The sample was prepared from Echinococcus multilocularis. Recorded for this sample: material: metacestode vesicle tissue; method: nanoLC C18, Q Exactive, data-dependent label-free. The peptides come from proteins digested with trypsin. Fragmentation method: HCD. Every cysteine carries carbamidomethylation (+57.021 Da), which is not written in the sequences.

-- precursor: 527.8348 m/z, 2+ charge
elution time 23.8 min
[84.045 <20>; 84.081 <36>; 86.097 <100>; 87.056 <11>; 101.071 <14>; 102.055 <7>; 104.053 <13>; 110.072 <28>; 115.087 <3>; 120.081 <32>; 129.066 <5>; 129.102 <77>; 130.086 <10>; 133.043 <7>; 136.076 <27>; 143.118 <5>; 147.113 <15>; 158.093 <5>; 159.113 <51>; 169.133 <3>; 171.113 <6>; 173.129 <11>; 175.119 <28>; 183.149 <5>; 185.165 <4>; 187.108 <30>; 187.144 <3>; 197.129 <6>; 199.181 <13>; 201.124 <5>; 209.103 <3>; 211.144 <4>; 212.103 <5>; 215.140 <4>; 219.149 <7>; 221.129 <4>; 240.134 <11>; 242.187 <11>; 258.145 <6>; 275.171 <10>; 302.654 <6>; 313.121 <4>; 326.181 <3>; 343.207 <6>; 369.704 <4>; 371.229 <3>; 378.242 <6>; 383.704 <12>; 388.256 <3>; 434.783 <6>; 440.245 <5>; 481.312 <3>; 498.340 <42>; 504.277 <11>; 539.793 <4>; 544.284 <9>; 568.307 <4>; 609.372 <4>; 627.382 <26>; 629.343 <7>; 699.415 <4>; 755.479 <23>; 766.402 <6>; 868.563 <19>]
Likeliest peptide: SVLKEPLIR
Conf.: 99%
Other candidates: n/a
Modifications: none
Monoisotopic mass: 1053.6546 Da
Precursor mass error: +0.4 ppm
Bond coverage: 5 of 8
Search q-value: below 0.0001
From protein: Signal recognition particle subunit SRP68 (EmuJ_000462800, A0A068XYV3)
Position in protein: 545-553
Peaks accounted for: 86.097 (imm. L/I) | 159.113 (a2) | 498.340 (y4) | 84.081 (imm. K-NH3) | 187.108 (b2) | 175.119 (y1) | 627.382 (y5) | 755.479 (y6) | 84.045 (imm. E-H2O) | 868.563 (y7) | 102.055 (imm. E) | 434.783 (y7 2+) | 378.242 (y6 2+) | 158.093 (y1-NH3) | 609.372 (y5-H2O) | 481.312 (y4-NH3) | 371.229 (internal LKE)